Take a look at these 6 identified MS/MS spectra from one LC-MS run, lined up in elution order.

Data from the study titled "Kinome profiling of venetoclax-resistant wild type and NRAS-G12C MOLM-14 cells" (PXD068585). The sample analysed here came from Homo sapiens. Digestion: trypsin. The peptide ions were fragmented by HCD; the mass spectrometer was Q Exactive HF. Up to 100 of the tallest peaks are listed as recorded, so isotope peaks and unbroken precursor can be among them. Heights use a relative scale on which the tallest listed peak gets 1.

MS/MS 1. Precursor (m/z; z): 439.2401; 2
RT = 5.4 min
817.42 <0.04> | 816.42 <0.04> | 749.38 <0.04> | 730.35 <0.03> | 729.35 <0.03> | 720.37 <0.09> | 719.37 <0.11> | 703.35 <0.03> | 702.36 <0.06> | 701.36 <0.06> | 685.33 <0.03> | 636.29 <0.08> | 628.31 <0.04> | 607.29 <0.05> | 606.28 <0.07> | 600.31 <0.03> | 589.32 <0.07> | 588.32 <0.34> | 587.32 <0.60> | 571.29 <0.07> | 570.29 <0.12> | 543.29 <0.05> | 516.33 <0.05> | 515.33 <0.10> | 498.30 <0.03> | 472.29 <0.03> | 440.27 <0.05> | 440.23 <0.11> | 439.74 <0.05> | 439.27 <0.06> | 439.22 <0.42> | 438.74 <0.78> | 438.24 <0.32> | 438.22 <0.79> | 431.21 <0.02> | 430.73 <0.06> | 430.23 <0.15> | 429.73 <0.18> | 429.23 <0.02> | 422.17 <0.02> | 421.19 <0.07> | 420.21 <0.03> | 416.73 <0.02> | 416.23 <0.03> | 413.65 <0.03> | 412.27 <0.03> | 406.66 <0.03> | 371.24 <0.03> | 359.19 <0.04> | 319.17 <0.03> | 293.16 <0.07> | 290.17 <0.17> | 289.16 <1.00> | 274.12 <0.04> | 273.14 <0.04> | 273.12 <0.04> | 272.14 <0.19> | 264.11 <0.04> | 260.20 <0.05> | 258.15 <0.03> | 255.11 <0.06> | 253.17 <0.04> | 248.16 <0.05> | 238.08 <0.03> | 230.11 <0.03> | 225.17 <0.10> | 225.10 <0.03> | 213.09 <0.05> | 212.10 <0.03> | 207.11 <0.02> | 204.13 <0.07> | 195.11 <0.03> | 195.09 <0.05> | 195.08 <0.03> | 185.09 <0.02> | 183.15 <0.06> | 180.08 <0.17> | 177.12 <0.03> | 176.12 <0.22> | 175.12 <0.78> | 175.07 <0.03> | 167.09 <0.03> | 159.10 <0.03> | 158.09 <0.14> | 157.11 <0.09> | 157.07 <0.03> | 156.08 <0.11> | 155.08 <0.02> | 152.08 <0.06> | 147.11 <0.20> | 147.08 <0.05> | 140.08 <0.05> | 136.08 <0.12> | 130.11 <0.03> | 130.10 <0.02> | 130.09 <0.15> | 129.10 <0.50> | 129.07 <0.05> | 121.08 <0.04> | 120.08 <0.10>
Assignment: RLTTDNR selected as M+2
Assignment confidence: high
Calculated mass: 874.4621 Da
Cleavages seen: 6 of 6
Protein match: Serine/threonine-protein kinase 10 (STK10, O94804)
Residues: 712-718
Neutral mass: 876.466 Da (M+2 peak)
Stretches of unproven order: none
Ions assigned: 175.12 (y1); 289.16 (y2); 606.28 (y5); 719.37 (y6); 371.24 (b3); 472.29 (b4); 587.32 (b5); 701.36 (b6); 157.11 (y1-H2O); 158.09 (y1-NH3); 272.14 (y2-NH3); 253.17 (b2-NH3); 570.29 (b5-NH3); 429.23 (precursor-H2O²⁺); 429.73 (precursor-NH3²⁺); 159.10 (y1-NH3 13C); 176.12 (y1 13C); 177.12 (y1 13C2); 273.14 (y2-NH3 13C); 290.17 (y2 13C); 430.23 (precursor-NH3²⁺ 13C); 430.73 (precursor-NH3²⁺ 13C2); 571.29 (b5-NH3 13C); 588.32 (b5 13C); 589.32 (b5 13C2); 607.29 (y5 13C); 702.36 (b6 13C); 720.37 (y6 13C)

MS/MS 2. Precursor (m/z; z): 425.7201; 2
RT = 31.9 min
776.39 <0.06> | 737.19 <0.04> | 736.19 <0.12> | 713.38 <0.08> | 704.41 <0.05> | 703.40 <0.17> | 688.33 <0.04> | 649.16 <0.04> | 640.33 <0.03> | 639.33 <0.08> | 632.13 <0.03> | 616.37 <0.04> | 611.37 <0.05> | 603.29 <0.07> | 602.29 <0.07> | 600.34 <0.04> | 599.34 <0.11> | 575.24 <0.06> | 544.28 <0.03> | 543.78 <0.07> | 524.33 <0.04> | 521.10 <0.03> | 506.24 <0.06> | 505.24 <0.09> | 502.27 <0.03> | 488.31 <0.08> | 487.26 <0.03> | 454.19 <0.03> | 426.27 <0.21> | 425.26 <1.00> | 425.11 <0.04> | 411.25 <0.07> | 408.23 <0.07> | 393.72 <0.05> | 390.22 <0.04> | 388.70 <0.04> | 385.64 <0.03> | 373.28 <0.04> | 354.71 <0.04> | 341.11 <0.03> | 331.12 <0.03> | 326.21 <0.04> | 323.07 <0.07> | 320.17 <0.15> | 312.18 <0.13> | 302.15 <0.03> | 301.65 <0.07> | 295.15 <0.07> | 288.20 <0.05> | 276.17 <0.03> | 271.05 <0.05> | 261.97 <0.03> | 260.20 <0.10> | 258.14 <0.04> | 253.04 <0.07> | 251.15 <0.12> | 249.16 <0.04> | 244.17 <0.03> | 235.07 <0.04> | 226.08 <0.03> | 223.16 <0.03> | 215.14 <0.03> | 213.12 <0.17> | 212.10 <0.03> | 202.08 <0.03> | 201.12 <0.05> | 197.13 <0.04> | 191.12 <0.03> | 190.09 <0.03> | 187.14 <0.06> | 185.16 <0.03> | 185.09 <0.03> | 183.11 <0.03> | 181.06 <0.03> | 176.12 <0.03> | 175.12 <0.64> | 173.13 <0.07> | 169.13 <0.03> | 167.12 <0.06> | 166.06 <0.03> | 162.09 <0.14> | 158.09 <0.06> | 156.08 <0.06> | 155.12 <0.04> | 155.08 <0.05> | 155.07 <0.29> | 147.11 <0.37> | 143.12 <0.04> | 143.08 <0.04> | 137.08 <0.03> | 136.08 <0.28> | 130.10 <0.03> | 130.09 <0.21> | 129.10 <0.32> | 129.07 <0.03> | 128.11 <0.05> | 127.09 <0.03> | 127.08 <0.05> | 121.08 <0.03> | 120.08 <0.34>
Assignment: M(+15.99)SQDLLK
Assignment confidence: high
Calculated mass: 849.4266 Da
Cleavages seen: 6 of 6
Protein match: Exportin-4 (XPO4, Q9C0E2)
Residues: 966-972
Neutral mass: 849.426 Da
Stretches of unproven order: none
Ions assigned: 147.11 (y1); 260.20 (y2); 373.28 (y3); 488.31 (y4); 616.37 (y5); 703.40 (y6); 235.07 (b2); 129.10 (y1-H2O); 130.09 (y1-NH3); 599.34 (y5-NH3); 640.33 (b6-CH4SO); 393.72 (precursor-CH4SO²⁺); 600.34 (y5-NH3 13C); 704.41 (y6 13C)

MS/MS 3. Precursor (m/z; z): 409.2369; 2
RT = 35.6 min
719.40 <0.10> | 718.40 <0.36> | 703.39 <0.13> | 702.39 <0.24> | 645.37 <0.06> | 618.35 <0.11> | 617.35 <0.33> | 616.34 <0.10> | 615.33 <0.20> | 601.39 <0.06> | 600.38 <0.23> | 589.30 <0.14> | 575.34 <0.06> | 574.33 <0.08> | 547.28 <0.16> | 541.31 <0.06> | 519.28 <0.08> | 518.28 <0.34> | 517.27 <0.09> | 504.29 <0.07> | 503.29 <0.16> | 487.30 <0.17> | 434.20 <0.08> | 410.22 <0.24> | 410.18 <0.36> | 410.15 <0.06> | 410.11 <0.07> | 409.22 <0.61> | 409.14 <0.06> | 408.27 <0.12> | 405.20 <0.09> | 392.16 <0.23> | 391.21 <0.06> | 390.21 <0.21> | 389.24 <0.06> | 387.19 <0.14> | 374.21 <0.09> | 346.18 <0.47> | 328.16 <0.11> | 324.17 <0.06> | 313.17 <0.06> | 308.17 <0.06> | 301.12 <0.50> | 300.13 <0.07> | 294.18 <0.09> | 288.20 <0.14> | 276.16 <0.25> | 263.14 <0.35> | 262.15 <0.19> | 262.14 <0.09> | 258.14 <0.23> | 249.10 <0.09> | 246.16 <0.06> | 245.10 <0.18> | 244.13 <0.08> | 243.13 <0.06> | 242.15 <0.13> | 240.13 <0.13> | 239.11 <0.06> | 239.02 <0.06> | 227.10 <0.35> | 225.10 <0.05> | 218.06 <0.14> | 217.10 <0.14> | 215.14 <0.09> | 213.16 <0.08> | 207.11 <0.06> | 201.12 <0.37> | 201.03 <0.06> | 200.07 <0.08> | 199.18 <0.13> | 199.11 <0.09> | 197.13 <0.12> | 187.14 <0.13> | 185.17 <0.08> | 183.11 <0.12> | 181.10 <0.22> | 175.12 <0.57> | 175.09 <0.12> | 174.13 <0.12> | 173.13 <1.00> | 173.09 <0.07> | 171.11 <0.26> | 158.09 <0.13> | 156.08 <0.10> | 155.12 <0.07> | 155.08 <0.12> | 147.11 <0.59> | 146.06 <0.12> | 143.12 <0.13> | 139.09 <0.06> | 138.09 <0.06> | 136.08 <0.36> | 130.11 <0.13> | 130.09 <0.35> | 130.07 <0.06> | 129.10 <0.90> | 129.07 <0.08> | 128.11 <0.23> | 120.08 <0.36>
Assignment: VTVLEEK
Assignment confidence: high
Calculated mass: 816.4593 Da
Cleavages seen: 6 of 6
Protein match: Thyroid receptor-interacting protein 11 (TRIP11, Q15643)
Residues: 1613-1619
Neutral mass: 816.459 Da
Stretches of unproven order: none
Ions assigned: 147.11 (y1); 276.16 (y2); 405.20 (y3); 518.28 (y4); 617.35 (y5); 718.40 (y6); 201.12 (b2); 129.10 (y1-H2O); 130.09 (y1-NH3); 258.14 (y2-H2O); 387.19 (y3-H2O); 183.11 (b2-H2O); 173.13 (a2); 130.11 (y1-H2O 13C); 174.13 (a2 13C); 519.28 (y4 13C); 618.35 (y5 13C); 719.40 (y6 13C)

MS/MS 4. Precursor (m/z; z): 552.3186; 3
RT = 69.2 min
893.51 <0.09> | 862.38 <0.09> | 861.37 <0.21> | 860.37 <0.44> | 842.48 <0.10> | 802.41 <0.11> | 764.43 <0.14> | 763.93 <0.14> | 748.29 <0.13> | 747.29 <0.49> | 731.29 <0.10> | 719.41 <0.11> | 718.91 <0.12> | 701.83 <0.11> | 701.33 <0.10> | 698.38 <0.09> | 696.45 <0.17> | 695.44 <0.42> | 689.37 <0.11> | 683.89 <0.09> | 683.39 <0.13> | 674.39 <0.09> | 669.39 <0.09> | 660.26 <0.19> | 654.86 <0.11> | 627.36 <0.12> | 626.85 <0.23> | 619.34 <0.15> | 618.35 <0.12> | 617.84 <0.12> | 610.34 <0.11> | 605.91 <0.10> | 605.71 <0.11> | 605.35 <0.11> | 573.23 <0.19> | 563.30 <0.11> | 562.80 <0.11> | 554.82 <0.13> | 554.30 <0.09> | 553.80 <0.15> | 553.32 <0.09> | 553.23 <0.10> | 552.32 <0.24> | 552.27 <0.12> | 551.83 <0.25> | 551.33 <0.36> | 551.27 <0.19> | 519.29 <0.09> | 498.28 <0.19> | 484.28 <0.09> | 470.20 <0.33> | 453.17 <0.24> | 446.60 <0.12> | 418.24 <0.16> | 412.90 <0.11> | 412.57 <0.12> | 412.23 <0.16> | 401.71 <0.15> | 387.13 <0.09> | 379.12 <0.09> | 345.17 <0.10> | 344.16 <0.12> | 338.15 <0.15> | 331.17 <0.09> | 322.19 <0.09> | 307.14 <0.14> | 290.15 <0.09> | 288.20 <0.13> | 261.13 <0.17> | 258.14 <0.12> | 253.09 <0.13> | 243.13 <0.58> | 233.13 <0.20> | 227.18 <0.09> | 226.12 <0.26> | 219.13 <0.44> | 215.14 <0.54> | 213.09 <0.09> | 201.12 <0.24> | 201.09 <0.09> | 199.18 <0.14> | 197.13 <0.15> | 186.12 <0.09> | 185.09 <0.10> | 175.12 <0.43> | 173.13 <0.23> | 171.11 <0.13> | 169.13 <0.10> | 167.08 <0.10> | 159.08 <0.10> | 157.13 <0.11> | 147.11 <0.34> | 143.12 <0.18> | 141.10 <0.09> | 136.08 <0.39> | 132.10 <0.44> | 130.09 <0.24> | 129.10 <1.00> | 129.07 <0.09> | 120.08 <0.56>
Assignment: KPPRPGAPGHLGSLASL
Assignment confidence: fairly high
Calculated mass: 1653.9315 Da
Cleavages seen: 7 of 16
Protein match: Focal adhesion kinase 1 (PTK2, Q05397)
Residues: 875-891
Neutral mass: 1653.934 Da
Stretches of unproven order: P2-H10, G12-S13
Ions assigned: 132.10 (y1); 219.13 (y2); 763.93 (y16²⁺); 498.28 (b10²⁺); 554.82 (b11²⁺); 626.85 (b13²⁺); 683.39 (b14²⁺); 718.91 (b15²⁺); 201.12 (y2-H2O); 617.84 (b13-H2O²⁺); 674.39 (b14-H2O²⁺); 552.32 (precursor³⁺); 618.35 (b13-H2O²⁺ 13C); 627.36 (b13²⁺ 13C); 683.89 (b14²⁺ 13C); 719.41 (b15²⁺ 13C); 764.43 (y16²⁺ 13C)

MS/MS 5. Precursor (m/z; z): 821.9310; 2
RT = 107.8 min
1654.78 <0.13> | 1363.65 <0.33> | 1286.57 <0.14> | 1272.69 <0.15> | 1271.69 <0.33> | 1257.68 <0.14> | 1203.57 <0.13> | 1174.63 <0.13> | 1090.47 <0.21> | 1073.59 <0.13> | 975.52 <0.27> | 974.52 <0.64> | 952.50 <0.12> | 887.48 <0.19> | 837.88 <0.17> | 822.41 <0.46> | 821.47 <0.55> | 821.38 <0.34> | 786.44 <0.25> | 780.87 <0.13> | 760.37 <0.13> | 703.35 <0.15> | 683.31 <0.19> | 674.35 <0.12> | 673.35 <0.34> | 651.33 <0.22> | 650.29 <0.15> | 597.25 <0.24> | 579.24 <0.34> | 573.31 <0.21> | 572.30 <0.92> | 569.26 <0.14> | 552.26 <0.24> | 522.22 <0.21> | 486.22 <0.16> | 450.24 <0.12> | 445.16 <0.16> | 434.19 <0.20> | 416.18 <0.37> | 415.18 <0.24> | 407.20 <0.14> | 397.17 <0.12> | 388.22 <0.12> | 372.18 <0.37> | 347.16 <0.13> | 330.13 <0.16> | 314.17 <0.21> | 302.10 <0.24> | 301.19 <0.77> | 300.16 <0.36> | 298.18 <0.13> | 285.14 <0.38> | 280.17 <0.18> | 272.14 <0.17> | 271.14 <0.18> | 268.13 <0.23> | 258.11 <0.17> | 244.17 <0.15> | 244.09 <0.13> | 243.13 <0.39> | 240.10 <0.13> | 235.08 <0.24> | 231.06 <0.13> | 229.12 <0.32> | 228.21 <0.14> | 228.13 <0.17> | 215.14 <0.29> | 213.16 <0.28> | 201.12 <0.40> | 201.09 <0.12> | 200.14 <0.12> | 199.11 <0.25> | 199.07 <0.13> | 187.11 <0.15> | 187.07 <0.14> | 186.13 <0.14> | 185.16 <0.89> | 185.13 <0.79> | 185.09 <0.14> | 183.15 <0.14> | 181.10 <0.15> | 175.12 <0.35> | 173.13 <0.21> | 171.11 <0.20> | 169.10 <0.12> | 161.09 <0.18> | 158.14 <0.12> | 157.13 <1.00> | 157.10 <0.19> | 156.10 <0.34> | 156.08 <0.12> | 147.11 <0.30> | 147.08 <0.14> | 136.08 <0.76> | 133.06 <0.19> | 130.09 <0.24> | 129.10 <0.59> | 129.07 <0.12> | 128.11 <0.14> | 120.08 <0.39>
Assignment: (+42.01)-LESPTVSTLTPSSPGK
Assignment confidence: fairly high
Calculated mass: 1641.8461 Da
Cleavages seen: 13 of 15
Protein match: Pyrroline-5-carboxylate reductase 2 (PYCR2, Q96C36)
Residues: 292-307
Neutral mass: 1641.847 Da
Stretches of unproven order: P11-S12, P14-G15
Ions assigned: 147.11 (y1); 301.19 (y3); 388.22 (y4); 572.30 (y6); 673.35 (y7); 786.44 (y8); 887.48 (y9); 974.52 (y10); 1073.59 (y11); 1174.63 (y12); 1271.69 (y13); 156.10 (b1); 285.14 (b2); 372.18 (b3); 129.10 (y1-H2O); 130.09 (y1-NH3); 187.11 (y2-NH3); 552.26 (b5-H2O); 651.33 (b6-H2O); 952.50 (b9-H2O); 128.11 (a1); 280.17 (internal PTV-H2O); 298.18 (internal PTV); 415.18 (internal ESPT); 573.31 (y6 13C); 674.35 (y7 13C); 975.52 (y10 13C); 1272.69 (y13 13C)

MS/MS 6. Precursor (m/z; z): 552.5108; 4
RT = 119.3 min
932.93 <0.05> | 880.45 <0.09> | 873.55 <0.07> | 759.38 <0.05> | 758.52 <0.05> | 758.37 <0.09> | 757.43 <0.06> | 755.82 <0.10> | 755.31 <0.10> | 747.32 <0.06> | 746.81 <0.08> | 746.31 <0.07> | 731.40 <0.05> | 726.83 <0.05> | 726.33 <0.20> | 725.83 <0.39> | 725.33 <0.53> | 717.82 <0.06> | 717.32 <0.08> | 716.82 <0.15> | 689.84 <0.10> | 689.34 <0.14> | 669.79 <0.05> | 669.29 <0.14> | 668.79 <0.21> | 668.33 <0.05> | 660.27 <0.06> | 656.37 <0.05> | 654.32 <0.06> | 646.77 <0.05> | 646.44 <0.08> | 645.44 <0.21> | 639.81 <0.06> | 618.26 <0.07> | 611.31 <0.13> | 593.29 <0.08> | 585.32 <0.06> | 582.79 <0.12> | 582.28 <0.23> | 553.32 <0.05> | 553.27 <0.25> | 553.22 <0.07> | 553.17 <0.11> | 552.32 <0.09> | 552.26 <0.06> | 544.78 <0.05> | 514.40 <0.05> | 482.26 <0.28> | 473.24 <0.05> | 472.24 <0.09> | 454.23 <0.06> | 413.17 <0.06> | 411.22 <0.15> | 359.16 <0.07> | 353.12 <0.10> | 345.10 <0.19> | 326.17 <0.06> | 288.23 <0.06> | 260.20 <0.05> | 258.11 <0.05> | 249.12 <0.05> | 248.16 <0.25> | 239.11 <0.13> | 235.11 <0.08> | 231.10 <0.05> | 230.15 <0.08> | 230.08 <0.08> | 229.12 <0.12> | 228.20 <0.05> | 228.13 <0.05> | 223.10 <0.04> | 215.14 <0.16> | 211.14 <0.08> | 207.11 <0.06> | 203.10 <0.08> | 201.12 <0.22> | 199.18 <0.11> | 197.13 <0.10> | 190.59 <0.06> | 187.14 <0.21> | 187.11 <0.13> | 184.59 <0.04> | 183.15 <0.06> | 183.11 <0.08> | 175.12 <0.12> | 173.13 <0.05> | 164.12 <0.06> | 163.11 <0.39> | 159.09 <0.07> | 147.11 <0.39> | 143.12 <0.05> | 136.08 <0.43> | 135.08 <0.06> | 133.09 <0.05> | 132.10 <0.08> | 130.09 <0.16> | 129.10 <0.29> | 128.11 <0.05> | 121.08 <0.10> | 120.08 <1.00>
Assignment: ITEQLIEAINNGDFEAYTK with a calcium ion in place of two protons (+37.947 Da); the site is not settled
Assignment confidence: fairly high
Protein match: Calcium/calmodulin-dependent protein kinase type II subunit gamma (CAMK2G, Q13555)
Residues: 433-451
Neutral mass: 2206.014 Da
Ions assigned: 147.11 (y1); 248.16 (y2); 411.22 (y3); 482.26 (y4); 611.31 (y5); 758.37 (y6); 755.31 (y13²⁺); 215.14 (b2); 472.24 (b4); 585.32 (b5); 129.10 (y1-H2O); 130.09 (y1-NH3); 230.15 (y2-H2O); 593.29 (y5-H2O); 746.31 (y13-H2O²⁺); 746.81 (y13-NH3²⁺); 197.13 (b2-H2O); 326.17 (b3-H2O); 454.23 (b4-H2O); 187.14 (a2); 359.16 (internal TEQ); 120.08 (imm F); 136.08 (imm Y); 121.08 (imm F 13C); 473.24 (b4 13C); 755.82 (y13²⁺ 13C); 759.38 (y6 13C)